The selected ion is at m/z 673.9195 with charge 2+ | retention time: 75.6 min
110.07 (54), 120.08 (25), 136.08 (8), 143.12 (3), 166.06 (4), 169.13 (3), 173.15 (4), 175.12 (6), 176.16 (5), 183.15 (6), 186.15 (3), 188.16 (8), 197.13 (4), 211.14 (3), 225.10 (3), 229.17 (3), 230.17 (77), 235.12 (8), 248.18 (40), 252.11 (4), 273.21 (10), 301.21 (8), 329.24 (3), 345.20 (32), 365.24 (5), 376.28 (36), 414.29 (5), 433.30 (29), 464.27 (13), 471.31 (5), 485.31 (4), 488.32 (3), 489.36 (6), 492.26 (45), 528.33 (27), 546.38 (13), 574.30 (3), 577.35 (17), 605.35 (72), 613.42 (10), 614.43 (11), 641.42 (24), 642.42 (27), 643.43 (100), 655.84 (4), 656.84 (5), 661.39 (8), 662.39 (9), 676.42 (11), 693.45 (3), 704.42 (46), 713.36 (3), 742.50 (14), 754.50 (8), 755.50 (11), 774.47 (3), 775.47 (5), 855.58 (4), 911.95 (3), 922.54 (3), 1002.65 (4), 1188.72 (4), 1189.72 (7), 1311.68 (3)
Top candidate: [TMT6plex]-DFLVPIGK[TMT6plex]
Reliability: 0.99
Mods: a TMT 6/10/11-plex tag on the N-terminus and a TMT 6/10/11-plex tag on K8; Precursor mass error: -9.7 ppm; Intensity explained: 59%; Bonds covered: 7 of 7; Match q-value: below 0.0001; Neutral mass: 1345.824 Da; Residues whose order the peaks leave open: none
Matched peaks:
110.07 54 unassigned
120.08 25 imm. F
136.08 8 unassigned
143.12 3 unassigned
166.06 4 unassigned
169.13 3 int. VP-CO
173.15 4 unassigned
175.12 6 unassigned
176.16 5 unassigned
183.15 6 int. PI-CO
186.15 3 unassigned
188.16 8 unassigned
197.13 4 int. VP
211.14 3 int. PI
225.10 3 unassigned
229.17 3 unassigned
230.17 77 whole tag
235.12 8 unassigned
248.18 40 unassigned
252.11 4 unassigned
273.21 10 unassigned
301.21 8 unassigned
329.24 3 unassigned
345.20 32 b1
365.24 5 unassigned
376.28 36 y1
414.29 5 unassigned
433.30 29 y2
464.27 13 a2
471.31 5 unassigned
485.31 4 unassigned
488.32 3 unassigned
489.36 6 unassigned
492.26 45 b2
528.33 27 unassigned
546.38 13 y3
574.30 3 unassigned
577.35 17 a3
605.35 72 b3
613.42 10 unassigned
614.43 11 unassigned
641.42 24 unassigned
642.42 27 unassigned
643.43 100 y4
655.84 4 unassigned
656.84 5 unassigned
661.39 8 unassigned
662.39 9 unassigned
676.42 11 a4
693.45 3 unassigned
704.42 46 b4
713.36 3 unassigned
742.50 14 y5
754.50 8 unassigned
755.50 11 unassigned
774.47 3 unassigned
775.47 5 unassigned
855.58 4 y6
911.95 3 unassigned
922.54 3 unassigned
1002.65 4 y7
1188.72 4 unassigned
1189.72 7 unassigned
1311.68 3 unassigned

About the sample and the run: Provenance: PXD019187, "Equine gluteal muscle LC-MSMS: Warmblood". Material from Equus caballus was analysed. The study asks which molecular changes drive myofibrillar myopathy (MFM) in Warmblood horses. Gluteus medius biopsies from 5 MFM and 4 control Warmblood horses were profiled by TMT10 quantitative proteomics alongside a separate mRNA-seq dataset. Recorded for this sample: strain: Warmblood; material: gluteus medius muscle; mixed groups: myofibrillar myopathy and control horses in one TMT10 set; extract: RIPA buffer protein extract, tryptic peptides. enzyme=trypsin. Data acquired on Q Exactive HF.